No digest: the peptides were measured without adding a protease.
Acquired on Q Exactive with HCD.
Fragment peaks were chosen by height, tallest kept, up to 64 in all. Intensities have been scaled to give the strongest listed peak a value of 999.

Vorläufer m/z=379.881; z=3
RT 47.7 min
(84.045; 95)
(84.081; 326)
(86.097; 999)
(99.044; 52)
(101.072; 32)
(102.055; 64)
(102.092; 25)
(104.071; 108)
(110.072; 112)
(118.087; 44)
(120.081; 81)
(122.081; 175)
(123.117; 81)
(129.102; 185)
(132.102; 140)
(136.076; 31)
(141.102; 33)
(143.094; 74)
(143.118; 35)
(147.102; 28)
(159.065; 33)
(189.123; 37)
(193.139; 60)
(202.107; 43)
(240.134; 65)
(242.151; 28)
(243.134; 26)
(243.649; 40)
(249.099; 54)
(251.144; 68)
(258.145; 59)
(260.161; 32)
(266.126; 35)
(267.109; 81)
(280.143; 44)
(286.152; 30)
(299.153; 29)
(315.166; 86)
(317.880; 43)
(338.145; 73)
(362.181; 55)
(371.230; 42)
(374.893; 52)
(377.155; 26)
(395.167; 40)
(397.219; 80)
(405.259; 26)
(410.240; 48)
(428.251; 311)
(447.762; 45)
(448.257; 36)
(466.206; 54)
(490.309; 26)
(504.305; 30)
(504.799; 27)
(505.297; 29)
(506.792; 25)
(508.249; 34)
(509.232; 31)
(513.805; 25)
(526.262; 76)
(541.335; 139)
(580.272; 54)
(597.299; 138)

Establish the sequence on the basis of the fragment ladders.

The precursor sits at m/z 379.881 with charge 3+, so the neutral mass is 1136.621 Da.

y ions: C-terminus first, starting mass water plus a proton (19.018):
y1 132.102: +113.084 = L/I
y2 260.161: +128.059 = Q
y3 397.219: +137.058 = H
y4 526.262: +129.043 = E
y5 597.299: +71.037 = A
Between the last y ion and the whole peptide (MH+): 540.33 = an unresolved gap

b ladder, starting at 1.007 for a proton, read from the N-terminus:
b2 258.145: +257.138 = perhaps E + K, or R + T (order unknown)
b3 371.230: +113.085 = L/I
b4 428.251: +57.021 = G
b5 541.335: +113.084 = L/I

Partial sequence: {257.138}LGLAEHQL. Mass does not tell L from I, so L stands for either.

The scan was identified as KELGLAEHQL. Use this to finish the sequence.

KE weighs 257.138, for the gap of 257.138.
Its calculated mass is 1136.619 Da, and the precursor gives 1136.621.

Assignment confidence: 99%
What each peak is: 132.10 -> y1, 260.16 -> y2, 397.22 -> y3, 526.26 -> y4, 597.30 -> y5, 299.15 -> y5(2+), 258.15 -> b2, 371.23 -> b3, 428.25 -> b4, 541.34 -> b5, 242.15 -> y2-H2O, 243.13 -> y2-NH3, 508.25 -> y4-H2O, 509.23 -> y4-NH3, 580.27 -> y5-NH3, 240.13 -> b2-H2O, 410.24 -> b4-H2O, 249.10 -> internal EH-H2O, 266.13 -> internal HQ, 267.11 -> internal EH, 338.15 -> internal AEH, 377.16 -> internal EHQ-H2O, 395.17 -> internal EHQ, 466.21 -> internal AEHQ, 84.05 -> Imm-E-H2O, 84.08 -> Imm-K-NH3, 86.10 -> Imm-L/I, 101.07 -> Imm-Q, 102.06 -> Imm-E, 110.07 -> Imm-H